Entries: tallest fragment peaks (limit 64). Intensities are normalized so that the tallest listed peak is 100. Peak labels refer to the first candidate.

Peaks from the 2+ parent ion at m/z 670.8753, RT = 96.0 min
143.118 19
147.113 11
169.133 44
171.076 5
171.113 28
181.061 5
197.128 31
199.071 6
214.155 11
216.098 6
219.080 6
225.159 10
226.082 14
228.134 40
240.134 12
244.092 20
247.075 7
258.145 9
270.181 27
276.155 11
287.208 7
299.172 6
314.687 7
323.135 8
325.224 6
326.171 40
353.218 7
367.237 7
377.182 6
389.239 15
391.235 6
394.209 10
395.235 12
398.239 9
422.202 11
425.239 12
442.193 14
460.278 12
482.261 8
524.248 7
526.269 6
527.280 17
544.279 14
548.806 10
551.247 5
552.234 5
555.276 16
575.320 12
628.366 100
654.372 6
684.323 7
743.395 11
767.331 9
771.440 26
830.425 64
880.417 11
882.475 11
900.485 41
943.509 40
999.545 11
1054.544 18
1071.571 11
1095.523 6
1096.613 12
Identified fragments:
mz,ion
147.113,y1 +K
276.155,y2 +E
389.239,y3 +I
460.278,y4 +A
628.366,y6 +PA
314.687,y6(2+)
743.395,y7 +D
830.425,y8 +S
943.509,y9 +I
1071.571,y10 +Q
171.113,b2 +GL
270.181,b3 +V
398.239,b4 +Q
258.145,y2-18
1054.544,y10-17
527.280,y10-18(2+)
143.118,a2
228.134,int. VQ
240.134,int. PAA
353.218,int. PAAI
482.261,int. PAAIE
Possible identities: {"GLVQISDPAAIEK": "almost certain"}
Elemental formula: C59H101N15O20
Theoretical neutral mass: 1339.7347 Da
Precursor error: +1.0 ppm
Intensity explained: 48%
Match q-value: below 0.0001
Protein match: Aspartyl/glutamyl-tRNA(Asn/Gln) amidotransferase subunit B (gatB, P61341)
Location: 411-423
Observed mass: 1339.736 Da
Probable second peptide in the scan: ENPVEVPPSLMK [z=2] - b2 244.092, y3 391.235, y5 575.320, y7 771.440, y8 900.485, y10 1096.613

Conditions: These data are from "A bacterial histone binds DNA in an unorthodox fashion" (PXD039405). Proteins were subjected to digestion with trypsin. Peptide fragmentation: HCD.